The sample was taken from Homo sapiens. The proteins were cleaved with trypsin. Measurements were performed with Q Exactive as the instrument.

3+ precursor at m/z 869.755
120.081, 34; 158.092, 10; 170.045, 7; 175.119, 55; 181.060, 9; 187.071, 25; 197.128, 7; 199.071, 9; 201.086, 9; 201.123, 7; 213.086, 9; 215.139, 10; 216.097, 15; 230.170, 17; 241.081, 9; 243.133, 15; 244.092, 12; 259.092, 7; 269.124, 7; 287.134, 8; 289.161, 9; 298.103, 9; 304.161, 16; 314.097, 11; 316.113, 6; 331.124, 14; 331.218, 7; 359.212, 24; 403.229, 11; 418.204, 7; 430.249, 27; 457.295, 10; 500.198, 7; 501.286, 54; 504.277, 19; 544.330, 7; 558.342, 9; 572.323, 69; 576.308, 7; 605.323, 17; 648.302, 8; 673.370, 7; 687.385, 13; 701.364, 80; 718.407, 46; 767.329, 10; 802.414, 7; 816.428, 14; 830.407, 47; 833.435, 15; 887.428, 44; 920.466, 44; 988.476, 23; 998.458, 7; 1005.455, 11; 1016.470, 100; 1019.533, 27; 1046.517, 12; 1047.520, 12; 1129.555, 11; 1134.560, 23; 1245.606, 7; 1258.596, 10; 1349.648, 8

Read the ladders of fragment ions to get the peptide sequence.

Precursor m/z 869.755 at 3+ works out to 2606.243 Da neutral mass.

Beginning at water plus a proton (19.018), read the y ions from the C-terminus:
y1 175.119: +156.101 = R
y2 304.161: +129.042 = E
y3 403.229: +99.068 = V
y4 504.277: +101.048 = T
y5 605.323: +101.046 = T
y6 718.407: +113.084 = L/I
y7 833.435: +115.028 = D
y8 920.466: +87.031 = S
y9 1019.533: +99.067 = V
y10 1134.560: +115.027 = D
y12 1349.648: +215.088 = possibly N + T, or Q + S (order not shown)
Remaining mass between the last y ion and MH+: 1257.60 = a gap, not read here

Starting from a proton (1.007), the b series reads from the N-terminus:
b1 359.212: +358.205 = E with the terminal +229.16
b2 430.249: +71.037 = A
b3 501.286: +71.037 = A
b4 572.323: +71.037 = A
b5 701.364: +129.041 = E
b6 830.407: +129.043 = E
b7 887.428: +57.021 = G
b8 1016.470: +129.042 = E
b9 1129.555: +113.085 = L/I
b10 1258.596: +129.041 = E

Sequence with mass gaps: (tmt)-EAAAEEGELE<215.088>DVSDLTTVER. L is written for L/I.

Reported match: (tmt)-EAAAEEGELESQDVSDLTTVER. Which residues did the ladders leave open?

215.088 Da is SQ, whose residues add up to 215.091.
The whole peptide comes to 2606.240 Da, against 2606.243 measured.

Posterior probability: 0.99
Marked peaks:
175.119	y1
304.161	y2
403.229	y3
504.277	y4
605.323	y5
718.407	y6
833.435	y7
920.466	y8
1019.533	y9
1134.560	y10
1349.648	y12
359.212	b1
430.249	b2
501.286	b3
572.323	b4
701.364	b5
830.407	b6
887.428	b7
1016.470	b8
1129.555	b9
1258.596	b10
158.092	y1-NH3
287.134	y2-NH3
998.458	b8-H2O
331.218	a1
544.330	a4
673.370	a5
802.414	a6
988.476	a8
187.071	int(EG)
197.128	int(LT-H2O)
201.086	int(AE)
201.123	int(TV)
215.139	int(LT)
216.097	int(SQ)
241.081	int(EE-H2O)
243.133	int(EL)
244.092	int(QD)
259.092	int(EE)
298.103	int(EEG-H2O)
316.113	int(EEG)
331.124	int(SQD)
230.170	whole tag